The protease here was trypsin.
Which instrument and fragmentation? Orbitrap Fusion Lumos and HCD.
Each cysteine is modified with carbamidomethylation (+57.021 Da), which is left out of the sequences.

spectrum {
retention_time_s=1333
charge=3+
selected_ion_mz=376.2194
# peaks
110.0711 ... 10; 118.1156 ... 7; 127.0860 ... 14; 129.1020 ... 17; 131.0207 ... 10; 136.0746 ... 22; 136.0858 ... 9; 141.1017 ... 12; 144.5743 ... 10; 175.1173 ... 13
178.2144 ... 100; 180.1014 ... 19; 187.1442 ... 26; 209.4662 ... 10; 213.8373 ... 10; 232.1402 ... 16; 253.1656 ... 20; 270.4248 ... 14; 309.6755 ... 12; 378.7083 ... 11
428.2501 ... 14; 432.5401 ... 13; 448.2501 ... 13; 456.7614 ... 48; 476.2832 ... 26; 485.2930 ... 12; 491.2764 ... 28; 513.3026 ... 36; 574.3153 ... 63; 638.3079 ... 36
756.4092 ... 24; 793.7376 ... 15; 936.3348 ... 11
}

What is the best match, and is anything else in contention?
1. TLRPQGK(gg)GR [very strong]

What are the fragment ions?
- y1, 175.12
- a2, 187.14
- y2, 232.14
- y6²⁺, 378.71
- b7²⁺, 448.25
- y7²⁺, 456.76
- y8²⁺, 513.30
- y6, 756.41

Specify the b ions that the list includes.
b7.

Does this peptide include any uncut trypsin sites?
Zero.

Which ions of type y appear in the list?
y1, y2, y6, y7 and y8.

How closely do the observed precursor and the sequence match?
The computed m/z is 376.2195; the error is therefore -0.3 ppm.